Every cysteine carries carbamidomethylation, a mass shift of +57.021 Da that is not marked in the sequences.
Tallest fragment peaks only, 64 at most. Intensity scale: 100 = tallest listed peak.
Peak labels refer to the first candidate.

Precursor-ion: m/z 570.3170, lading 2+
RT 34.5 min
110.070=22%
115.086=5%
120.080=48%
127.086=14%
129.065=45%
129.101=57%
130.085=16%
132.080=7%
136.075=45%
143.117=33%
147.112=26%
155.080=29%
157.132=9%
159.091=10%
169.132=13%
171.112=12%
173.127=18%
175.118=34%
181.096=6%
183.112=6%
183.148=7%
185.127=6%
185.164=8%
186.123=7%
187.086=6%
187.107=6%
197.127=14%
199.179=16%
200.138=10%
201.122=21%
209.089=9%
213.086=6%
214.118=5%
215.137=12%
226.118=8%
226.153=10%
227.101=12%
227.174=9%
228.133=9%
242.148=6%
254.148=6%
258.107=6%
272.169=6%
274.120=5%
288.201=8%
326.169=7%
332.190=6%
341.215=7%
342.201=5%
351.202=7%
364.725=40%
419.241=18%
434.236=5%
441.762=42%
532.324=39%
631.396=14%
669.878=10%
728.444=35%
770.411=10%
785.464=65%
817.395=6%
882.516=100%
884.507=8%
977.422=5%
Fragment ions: y1 at 175.118; y2 at 288.201; y3 at 419.241; y4 at 532.324; y5 at 631.396; y6 at 728.444; y6²⁺ at 364.725; y7 at 785.464; y8 at 882.516; y8²⁺ at 441.762; b2 at 129.065; b3 at 258.107; int. PG-CO at 127.086; int. PG at 155.080; int. PV-CO at 169.132; int. PV at 197.127; int. EP-H2O at 209.089; int. EP at 227.101; int. GPV at 254.148; int. PGPV at 351.202
ID: GAEPGPVLMLR
Estimated probability: 99%
Modifications: none
Chemical formula: C50H86N14O14S
Calculated mass: 1138.6169 Da
Error: +2.3 ppm
Neutral mass: 1138.619 Da
Stretches of unproven order: G1-A2

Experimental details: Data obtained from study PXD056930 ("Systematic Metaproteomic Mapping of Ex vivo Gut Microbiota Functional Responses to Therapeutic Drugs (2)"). The sample: organism: human gut metagenome; material: feces (ex vivo cultured gut microbiota). The proteins underwent trypsin digestion. Acquisition: HCD on Orbitrap Exploris 480.